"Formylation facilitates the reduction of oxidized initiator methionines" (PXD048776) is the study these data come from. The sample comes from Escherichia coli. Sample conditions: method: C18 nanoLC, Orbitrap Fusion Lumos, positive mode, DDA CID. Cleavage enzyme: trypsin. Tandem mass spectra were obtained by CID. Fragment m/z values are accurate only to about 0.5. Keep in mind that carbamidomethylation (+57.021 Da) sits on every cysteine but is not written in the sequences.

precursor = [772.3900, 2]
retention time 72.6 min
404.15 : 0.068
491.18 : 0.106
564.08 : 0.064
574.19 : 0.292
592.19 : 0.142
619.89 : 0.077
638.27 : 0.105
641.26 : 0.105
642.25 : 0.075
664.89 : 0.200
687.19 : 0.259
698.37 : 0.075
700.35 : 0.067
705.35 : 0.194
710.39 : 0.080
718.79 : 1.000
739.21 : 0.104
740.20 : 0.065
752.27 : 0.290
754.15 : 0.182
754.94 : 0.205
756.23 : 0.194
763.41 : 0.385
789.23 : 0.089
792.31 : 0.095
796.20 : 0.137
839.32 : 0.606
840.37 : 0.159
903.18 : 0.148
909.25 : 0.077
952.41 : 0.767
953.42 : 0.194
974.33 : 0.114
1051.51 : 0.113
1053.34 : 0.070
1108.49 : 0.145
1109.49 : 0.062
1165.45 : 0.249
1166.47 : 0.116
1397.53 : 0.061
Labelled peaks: 404.15 y4+ | 491.18 y5+ | 638.27 y6+ | 752.27 y7+ | 839.32 y8+ | 952.41 y9+ | 1051.51 y10+ | 1108.49 y11+ | 1165.45 y12+ | 664.89 y13++ | 700.35 y14++ | 592.19 b7+ | 705.35 b8+ | 792.31 b9+ | 1053.34 b11+ | 1397.53 b15+ | 574.19 b7-H2O+ | 687.19 b8-H2O+ | 564.08 a7+ | 763.41 parent-H2O++ | 840.37 y8+ isotope | 953.42 y9+ isotope | 1109.49 y11+ isotope | 1166.47 y12+ isotope
Peptide: GSAYGGVLSNFSGTVK - 0.99
Modified residues: none
Chemical formula: C68H106N18O23
Matched intensity: 64%
From protein: Type 1 fimbrin D-mannose specific adhesin (fimH, P08191)
Order not shown by the fragments: G1-S2, G13-V15